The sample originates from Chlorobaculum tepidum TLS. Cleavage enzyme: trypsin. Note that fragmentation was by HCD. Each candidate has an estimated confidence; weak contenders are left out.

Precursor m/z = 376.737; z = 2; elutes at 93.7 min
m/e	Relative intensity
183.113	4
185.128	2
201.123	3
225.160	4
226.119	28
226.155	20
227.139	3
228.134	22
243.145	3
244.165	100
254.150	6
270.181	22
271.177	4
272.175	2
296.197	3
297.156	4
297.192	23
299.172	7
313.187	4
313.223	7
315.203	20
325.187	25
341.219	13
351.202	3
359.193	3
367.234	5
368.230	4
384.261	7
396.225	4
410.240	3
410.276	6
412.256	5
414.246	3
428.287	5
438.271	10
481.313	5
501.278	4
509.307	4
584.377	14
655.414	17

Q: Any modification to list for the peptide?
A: No reportable modification.

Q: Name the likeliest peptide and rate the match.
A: PAGVLAPK
P(correct): 0.99
Also possible: none

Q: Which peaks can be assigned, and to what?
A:
185.128	internal LA
226.119	b3
226.155	y2-H2O
227.139	y2-NH3
228.134	internal AGV
244.165	y2
270.181	internal GVL
297.192	y3-H2O
315.203	y3
325.187	b4
341.219	internal AGVL
410.276	y4-H2O
428.287	y4
438.271	b5
481.313	a6
509.307	b6
584.377	y6
655.414	y7